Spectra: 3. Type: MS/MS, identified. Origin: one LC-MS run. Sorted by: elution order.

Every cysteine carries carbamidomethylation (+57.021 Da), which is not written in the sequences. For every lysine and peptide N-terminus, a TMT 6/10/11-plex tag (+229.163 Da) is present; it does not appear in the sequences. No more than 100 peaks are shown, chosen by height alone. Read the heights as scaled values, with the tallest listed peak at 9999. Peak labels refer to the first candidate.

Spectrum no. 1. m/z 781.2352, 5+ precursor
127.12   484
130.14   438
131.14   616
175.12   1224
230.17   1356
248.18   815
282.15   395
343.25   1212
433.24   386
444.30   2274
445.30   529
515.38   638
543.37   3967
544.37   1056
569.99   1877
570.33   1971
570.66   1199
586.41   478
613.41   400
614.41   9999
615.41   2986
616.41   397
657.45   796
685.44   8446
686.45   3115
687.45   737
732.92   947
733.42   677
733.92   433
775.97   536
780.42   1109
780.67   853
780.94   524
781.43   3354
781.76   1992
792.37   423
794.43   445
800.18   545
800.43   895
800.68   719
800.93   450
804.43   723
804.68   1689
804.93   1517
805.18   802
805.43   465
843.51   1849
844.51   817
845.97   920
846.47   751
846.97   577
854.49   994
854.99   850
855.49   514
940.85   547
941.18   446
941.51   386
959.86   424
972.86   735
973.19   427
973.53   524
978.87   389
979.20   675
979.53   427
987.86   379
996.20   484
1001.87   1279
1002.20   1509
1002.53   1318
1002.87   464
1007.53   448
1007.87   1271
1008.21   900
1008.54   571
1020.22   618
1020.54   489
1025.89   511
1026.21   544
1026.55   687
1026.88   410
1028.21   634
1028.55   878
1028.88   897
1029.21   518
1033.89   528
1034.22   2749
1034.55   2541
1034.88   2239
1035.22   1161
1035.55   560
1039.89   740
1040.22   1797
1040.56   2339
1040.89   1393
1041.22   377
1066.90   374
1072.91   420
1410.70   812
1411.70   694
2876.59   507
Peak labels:
175.12: y1
843.51: y7
732.92: y13^2
854.49: y15^2
569.99: y15^3
1007.53: y28^3
1039.89: y29^3
343.25: b1
444.30: b2
543.37: b3
614.41: b4
685.44: b5
845.97: y15-NH3^2
515.38: a3
586.41: a4
657.45: a5
282.15: internal-PPS
230.17: cleaved tag
127.12: reporter ion
130.14: reporter ion
131.14: reporter ion
445.30: b2 iso1
544.37: b3 iso1
570.33: y15^3 iso1
570.66: y15^3 iso2
615.41: b4 iso1
616.41: b4 iso2
686.45: b5 iso1
687.45: b5 iso2
733.42: y13^2 iso1
733.92: y13^2 iso2
844.51: y7 iso1
846.47: y15-NH3^2 iso1
846.97: y15-NH3^2 iso2
854.99: y15^2 iso1
855.49: y15^2 iso2
1007.87: y28^3 iso1
1008.21: y28^3 iso2
1008.54: y28^3 iso3
1040.22: y29^3 iso1
1040.56: y29^3 iso2
1040.89: y29^3 iso3
Putative peptide: LTVAAPPSGGPGFLSIERPDSRPPRVGDTLNLNLR via the M+3 peak [almost certain]
PTMs: only the fixed ones
Explained intensity: 57%
Bond coverage: 11 of 34
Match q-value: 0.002
Stretches of unproven order: S8-D20, S21-R22, P23-D28, T29-L34

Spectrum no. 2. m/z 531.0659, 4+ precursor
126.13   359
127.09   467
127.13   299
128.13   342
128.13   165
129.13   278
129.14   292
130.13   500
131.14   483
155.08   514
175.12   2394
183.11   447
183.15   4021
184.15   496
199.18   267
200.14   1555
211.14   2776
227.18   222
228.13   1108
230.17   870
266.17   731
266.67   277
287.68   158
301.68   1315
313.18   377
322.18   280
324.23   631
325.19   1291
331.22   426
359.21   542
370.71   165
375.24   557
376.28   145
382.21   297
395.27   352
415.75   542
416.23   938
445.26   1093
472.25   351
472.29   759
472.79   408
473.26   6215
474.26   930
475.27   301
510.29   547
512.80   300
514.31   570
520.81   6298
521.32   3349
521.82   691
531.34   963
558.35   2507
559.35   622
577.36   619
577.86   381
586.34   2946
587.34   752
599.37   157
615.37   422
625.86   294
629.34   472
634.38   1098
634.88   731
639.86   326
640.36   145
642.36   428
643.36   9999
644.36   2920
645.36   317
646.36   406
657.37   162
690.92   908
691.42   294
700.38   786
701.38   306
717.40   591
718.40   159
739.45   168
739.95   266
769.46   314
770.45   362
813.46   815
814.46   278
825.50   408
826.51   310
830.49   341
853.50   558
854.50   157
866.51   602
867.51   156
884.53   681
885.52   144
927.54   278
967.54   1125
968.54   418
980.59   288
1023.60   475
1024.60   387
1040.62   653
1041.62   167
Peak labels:
175.12: y1
331.22: y2
266.17: y4^2
646.36: y5
717.40: y6
830.49: y7
415.75: y7^2
472.29: y8^2
1040.62: y9
520.81: y9^2
577.36: y10^2
634.38: y11^2
690.92: y12^2
739.45: y13^2
359.21: b1
416.23: b2
473.26: b3
586.34: b4
643.36: b5
853.50: b7
967.54: b8
514.31: y4-NH3
629.34: y5-NH3
700.38: y6-NH3
813.46: y7-NH3
1023.60: y9-NH3
625.86: y11-NH3^2
445.26: a3
558.35: a4
615.37: a5
825.50: a7
127.09: internal-GP-CO
155.08: internal-GP
183.15: internal-PL-CO
199.18: internal-LL-CO
200.14: internal-LN-CO
211.14: internal-PL
227.18: internal-LL
228.13: internal-LN
324.23: internal-IPL
325.19: internal-PLN
382.21: internal-GPLN
395.27: internal-PLLA
472.25: internal-DVTR
510.29: internal-PLLAD
230.17: cleaved tag
126.13: reporter ion
127.13: reporter ion
128.13: reporter ion
128.13: reporter ion
129.13: reporter ion
129.14: reporter ion
130.13: reporter ion
131.14: reporter ion
184.15: internal-PL-CO iso1
266.67: y4^2 iso1
472.79: y8^2 iso1
474.26: b3 iso1
475.27: b3 iso2
521.32: y9^2 iso1
521.82: y9^2 iso2
559.35: a4 iso1
577.86: y10^2 iso1
587.34: b4 iso1
634.88: y11^2 iso1
644.36: b5 iso1
645.36: b5 iso2
701.38: y6-NH3 iso1
718.40: y6 iso1
739.95: y13^2 iso1
814.46: y7-NH3 iso1
826.51: a7 iso1
854.50: b7 iso1
968.54: b8 iso1
1024.60: y9-NH3 iso1
1041.62: y9 iso1
Putative peptide: EGGLGPLNIPLLADVTRR via the M+1 peak [almost certain]
PTMs: only the fixed ones
Explained intensity: 90%
Bond coverage: 16 of 17
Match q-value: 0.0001
Stretches of unproven order: V15-T16

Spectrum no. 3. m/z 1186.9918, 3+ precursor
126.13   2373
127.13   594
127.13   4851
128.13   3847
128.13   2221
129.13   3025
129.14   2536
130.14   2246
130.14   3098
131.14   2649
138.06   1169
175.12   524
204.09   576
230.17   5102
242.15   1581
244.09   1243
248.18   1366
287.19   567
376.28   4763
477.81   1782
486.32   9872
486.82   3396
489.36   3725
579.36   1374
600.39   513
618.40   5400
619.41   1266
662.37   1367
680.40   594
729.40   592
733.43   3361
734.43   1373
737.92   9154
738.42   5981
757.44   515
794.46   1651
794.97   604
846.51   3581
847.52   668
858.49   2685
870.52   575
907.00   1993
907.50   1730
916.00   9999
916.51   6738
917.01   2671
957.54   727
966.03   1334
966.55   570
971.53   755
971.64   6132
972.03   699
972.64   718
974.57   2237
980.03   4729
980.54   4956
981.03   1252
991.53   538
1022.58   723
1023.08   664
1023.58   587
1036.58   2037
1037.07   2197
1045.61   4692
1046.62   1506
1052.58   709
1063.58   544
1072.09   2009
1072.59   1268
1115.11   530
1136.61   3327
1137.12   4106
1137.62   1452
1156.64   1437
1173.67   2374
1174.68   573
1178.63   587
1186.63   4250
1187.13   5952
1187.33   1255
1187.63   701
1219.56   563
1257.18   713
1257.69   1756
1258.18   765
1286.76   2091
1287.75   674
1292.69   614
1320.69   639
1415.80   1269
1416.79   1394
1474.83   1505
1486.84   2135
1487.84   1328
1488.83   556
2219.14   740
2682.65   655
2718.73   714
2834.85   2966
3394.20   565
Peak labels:
376.28: y1
489.36: y2
618.40: y3
733.43: y4
846.51: y5
974.57: y6
1045.61: y7
1173.67: y8
1286.76: y9
1415.80: y10
1486.84: y11
971.64: b4
486.32: b4^2
579.36: b6^2
680.40: b8^2
1474.83: b9
737.92: b9^2
794.46: b10^2
858.49: b11^2
916.00: b12^2
980.03: b13^2
1036.58: b14^2
1072.09: b15^2
1136.61: b16^2
1257.18: b18^2
600.39: y3-H2O
957.54: y6-NH3
1156.64: y8-NH3
477.81: b4-NH3^2
729.40: b9-NH3^2
907.00: b12-H2O^2
1063.58: b15-NH3^2
242.15: internal-LQ
244.09: internal-QD
230.17: cleaved tag
126.13: reporter ion
127.13: reporter ion
127.13: reporter ion
128.13: reporter ion
128.13: reporter ion
129.13: reporter ion
129.14: reporter ion
130.14: reporter ion
130.14: reporter ion
131.14: reporter ion
486.82: b4^2 iso1
619.41: y3 iso1
734.43: y4 iso1
738.42: b9^2 iso1
794.97: b10^2 iso1
847.52: y5 iso1
907.50: b12-H2O^2 iso1
916.51: b12^2 iso1
917.01: b12^2 iso2
972.64: b4 iso1
980.54: b13^2 iso1
981.03: b13^2 iso2
1037.07: b14^2 iso1
1046.62: y7 iso1
1072.59: b15^2 iso1
1137.12: b16^2 iso1
1137.62: b16^2 iso2
1174.68: y8 iso1
1257.69: b18^2 iso1
1258.18: b18^2 iso2
1287.75: y9 iso1
1487.84: y11 iso1
1488.83: y11 iso2
Putative peptide: RKLDGETTDLQDQIAELQAQIDELK via the M+1 peak [almost certain]
PTMs: only the fixed ones
Explained intensity: 84%
Bond coverage: 19 of 24
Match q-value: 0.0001
Stretches of unproven order: R1-D4, G5-E6

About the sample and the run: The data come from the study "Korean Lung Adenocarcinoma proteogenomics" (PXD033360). The sample material stems from Homo sapiens. Experimental condition: material: lung tissue; clinical group: never-smoker lung adenocarcinoma without EGFR or ALK alteration; extract: tryptic peptides, high-pH reversed-phase fraction, global proteome; fraction: 17. Enzyme used for proteolysis: trypsin. Spectra were recorded on Q Exactive using HCD fragmentation.